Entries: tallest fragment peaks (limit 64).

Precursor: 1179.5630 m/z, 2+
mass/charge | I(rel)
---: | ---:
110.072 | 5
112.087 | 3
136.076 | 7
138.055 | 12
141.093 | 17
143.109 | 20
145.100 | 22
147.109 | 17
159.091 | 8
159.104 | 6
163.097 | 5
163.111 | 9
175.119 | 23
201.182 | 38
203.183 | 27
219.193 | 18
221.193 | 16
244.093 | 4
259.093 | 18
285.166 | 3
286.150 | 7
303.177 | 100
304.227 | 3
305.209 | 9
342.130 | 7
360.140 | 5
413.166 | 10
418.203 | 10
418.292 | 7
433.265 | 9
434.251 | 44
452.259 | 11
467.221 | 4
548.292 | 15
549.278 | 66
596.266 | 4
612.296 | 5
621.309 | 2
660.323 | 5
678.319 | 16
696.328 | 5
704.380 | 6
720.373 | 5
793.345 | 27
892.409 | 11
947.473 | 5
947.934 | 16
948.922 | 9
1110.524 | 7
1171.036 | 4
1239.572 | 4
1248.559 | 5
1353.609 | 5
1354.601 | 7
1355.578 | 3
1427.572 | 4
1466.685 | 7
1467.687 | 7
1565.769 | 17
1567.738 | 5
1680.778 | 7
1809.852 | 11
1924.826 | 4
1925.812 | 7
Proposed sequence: (itraq8)-EN(deam)EN(deam)VINEYSSILEDQR, 99%
PTMs: an iTRAQ 8-plex tag on the N-terminus, deamidation on N2 and deamidation on N4 | Mass error: -2.7 ppm | Matched intensity: 52% | Bonds covered: 13 of 16 | Measured neutral mass: 2357.111 Da | Stretches of unproven order: S10-I12, L13-E14
Annotated peaks: 175.119 y1+ +R, 303.177 y2+ +Q, 418.203 y3+ +D, 660.323 y5+ +LE, 947.473 y8+ +SSI, 1110.524 y9+ +Y, 1239.572 y10+ +E, 1353.609 y11+ +N, 1466.685 y12+ +I, 1565.769 y13+ +V, 1680.778 y14+ +N(deam), 1809.852 y15+ +E, 1924.826 y16+ +N(deam), 434.251 b1+ +(itraq8)-E, 549.278 b2+ +N(deam), 678.319 b3+ +E, 793.345 b4+ +N(deam), 892.409 b5+ +V, 1248.559 b8+ +INE, 285.166 y2-H2O+, 286.150 y2-NH3+, 1171.036 prec-NH3++, 112.087 imm R-NH3, 136.076 imm Y, 305.209 tag ion, 1354.601 y11+ isotope, 1467.687 y12+ isotope

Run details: The peptides come from proteins digested with trypsin. The mass spectrometer used for acquisition was Q Exactive.